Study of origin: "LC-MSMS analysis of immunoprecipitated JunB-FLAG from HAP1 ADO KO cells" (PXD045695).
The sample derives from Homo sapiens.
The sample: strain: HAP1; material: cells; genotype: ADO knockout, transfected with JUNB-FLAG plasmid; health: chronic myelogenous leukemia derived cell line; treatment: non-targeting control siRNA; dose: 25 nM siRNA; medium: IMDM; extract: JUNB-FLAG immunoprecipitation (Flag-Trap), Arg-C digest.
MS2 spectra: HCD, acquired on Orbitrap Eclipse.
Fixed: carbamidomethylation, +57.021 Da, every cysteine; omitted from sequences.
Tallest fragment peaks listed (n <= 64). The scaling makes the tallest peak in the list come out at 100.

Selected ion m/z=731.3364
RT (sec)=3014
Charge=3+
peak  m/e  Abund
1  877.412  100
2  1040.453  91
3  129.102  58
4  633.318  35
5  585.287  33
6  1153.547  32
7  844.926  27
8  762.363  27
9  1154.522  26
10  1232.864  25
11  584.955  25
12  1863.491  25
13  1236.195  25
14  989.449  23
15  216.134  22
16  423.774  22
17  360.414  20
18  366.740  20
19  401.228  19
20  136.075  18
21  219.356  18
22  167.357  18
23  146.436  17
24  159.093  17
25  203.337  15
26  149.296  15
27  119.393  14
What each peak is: 136.075: immonium Y; 159.093: immonium W; 216.134: b2+; 633.318: y5+; 762.363: y6+; 1040.453: y8+; 1153.547: y9+
Candidate sequences:
- SKDCAYKWLYDETLEDR, 0.90
PTMs: only the fixed ones; Formula: C96H142N24O33S; Theoretical neutral mass: 2190.9892 Da; Precursor mass error: -0.8 ppm; Explained intensity: 31%; Backbone bonds with an ion: 5 of 16; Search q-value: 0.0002; Protein match: Dimethyladenosine transferase 2, mitochondrial (TFB2M, Q9H5Q4); Taxon: Homo sapiens